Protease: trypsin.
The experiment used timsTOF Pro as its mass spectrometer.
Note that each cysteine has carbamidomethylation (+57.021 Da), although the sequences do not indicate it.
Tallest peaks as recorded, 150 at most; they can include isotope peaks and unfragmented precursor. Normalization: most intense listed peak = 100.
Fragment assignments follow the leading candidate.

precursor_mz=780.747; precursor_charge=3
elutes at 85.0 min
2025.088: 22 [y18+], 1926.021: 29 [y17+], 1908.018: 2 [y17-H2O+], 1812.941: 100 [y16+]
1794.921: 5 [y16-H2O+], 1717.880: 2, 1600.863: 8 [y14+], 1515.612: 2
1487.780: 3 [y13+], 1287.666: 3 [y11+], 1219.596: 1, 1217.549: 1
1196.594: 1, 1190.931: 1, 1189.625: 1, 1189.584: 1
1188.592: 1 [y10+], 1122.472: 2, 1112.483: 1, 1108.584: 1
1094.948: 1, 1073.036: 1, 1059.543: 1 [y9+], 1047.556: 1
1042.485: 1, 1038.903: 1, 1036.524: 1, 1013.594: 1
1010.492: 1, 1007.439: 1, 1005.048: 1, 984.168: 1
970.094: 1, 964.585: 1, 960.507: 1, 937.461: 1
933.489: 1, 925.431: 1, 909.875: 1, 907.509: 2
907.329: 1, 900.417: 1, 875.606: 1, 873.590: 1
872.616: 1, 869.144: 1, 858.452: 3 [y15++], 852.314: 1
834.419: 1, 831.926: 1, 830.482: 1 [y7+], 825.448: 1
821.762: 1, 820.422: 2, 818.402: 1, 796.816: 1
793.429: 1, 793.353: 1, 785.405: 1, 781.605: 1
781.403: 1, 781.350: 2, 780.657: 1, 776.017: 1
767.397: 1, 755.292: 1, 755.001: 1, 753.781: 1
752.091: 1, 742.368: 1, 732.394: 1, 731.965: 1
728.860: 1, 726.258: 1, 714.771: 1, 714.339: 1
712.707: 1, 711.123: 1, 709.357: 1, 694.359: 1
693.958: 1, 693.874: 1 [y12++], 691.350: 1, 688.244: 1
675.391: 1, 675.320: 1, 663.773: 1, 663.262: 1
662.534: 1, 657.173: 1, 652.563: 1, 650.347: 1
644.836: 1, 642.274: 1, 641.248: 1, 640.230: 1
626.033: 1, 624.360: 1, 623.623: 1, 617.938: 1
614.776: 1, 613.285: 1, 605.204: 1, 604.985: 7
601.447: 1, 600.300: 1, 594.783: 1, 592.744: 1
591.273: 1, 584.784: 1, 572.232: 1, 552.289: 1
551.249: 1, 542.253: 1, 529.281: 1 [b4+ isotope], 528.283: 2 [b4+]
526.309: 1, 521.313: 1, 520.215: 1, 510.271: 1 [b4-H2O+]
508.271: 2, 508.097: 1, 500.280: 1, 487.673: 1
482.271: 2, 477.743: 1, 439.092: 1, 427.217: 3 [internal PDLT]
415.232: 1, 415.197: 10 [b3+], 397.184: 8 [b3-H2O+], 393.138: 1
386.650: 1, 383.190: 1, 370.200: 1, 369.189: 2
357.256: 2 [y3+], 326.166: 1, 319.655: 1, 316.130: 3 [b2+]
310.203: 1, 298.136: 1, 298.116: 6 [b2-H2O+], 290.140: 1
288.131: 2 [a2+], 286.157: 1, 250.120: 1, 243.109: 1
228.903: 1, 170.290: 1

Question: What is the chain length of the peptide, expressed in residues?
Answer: A total of 20 residues.

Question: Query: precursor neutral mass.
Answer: Evaluating 3 × (m/z − 1.00728) gives 2339.219 Da.

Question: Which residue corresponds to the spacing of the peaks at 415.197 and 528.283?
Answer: Between the peaks lies a gap of 113.086, matching leucine or isoleucine (L/I), for which the residue mass is 113.084.

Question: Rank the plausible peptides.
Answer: EWVIPDLTVVENDRGPYPLK
Estimated confidence: near certain

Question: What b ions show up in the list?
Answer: b2, b3 and b4.

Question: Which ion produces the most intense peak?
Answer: The ion at m/z 1812.941 is y16+, corresponding to the last 16 residues (PDLTVVENDRGPYPLK), charge 1+.

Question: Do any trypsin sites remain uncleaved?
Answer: No cut occurred after R14, so the count is 1.